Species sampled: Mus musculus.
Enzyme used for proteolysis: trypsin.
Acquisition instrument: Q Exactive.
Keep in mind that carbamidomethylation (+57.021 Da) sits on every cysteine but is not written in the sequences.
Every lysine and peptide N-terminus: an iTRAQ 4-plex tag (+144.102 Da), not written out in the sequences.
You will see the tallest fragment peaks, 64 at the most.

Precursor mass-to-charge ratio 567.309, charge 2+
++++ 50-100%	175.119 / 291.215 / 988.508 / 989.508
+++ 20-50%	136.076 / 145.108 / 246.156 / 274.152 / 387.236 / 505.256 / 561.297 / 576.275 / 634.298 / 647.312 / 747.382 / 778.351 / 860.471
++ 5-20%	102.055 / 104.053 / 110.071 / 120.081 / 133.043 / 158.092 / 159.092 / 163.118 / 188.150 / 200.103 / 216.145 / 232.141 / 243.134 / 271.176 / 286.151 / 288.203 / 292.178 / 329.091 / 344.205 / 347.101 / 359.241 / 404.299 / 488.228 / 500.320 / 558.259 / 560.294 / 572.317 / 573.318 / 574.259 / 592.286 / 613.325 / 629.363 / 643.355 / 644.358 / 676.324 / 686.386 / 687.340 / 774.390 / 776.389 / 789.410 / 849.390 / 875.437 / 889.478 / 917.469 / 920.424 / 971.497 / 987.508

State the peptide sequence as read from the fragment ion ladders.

The neutral mass calculated from the precursor m/z 567.309 and charge 2+ is 1132.603 Da.

y ladder as read from the C-terminus, with water plus a proton (19.018) as the base:
y1 175.119: +156.101 = R
y2 288.203: +113.084 = L/I
y4 505.256: +217.053 = possibly C(+57.02) + G
y5 634.298: +129.042 = E
y6 747.382: +113.084 = L/I
y7 860.471: +113.089 = L/I
MH+ - last y ion: 273.14 = E with the terminal +144.10

b-ion series, N-terminus onward, starting at 1.007 (a proton):
b1 274.152: +273.145 = E with the terminal +144.10
b2 387.236: +113.084 = L/I
b3 500.320: +113.084 = L/I
b4 629.363: +129.043 = E
b5 686.386: +57.023 = G
End of the b ladder to MH+ - H2O: 429.21 = a gap of unknown composition

Given the precursor mass, the b ion at 686.386 and the y ion at 288.203 break bonds that are 160.03 apart: C(+57.02)

The matching sequence is EIIEGCIR, which has a calculated mass of 1132.603 Da. Caveat: nothing in these steps tells L from I.

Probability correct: 99%
Identified fragments:
y1 +R: 175.119
y2 +I: 288.203
y4 +GC: 505.256
y5 +E: 634.298
y6 +I: 747.382
y7 +I: 860.471
b1 +E: 274.152
b2 +I: 387.236
b3 +I: 500.320
b4 +E: 629.363
b5 +G: 686.386
y1-NH3: 158.092
y2-NH3: 271.176
y4-NH3: 488.228
a1: 246.156
a2: 359.241
internal-EGC-H2O: 329.091
internal-EGC: 347.101
imm E: 102.055
imm C(cam): 133.043
cleaved tag: 145.108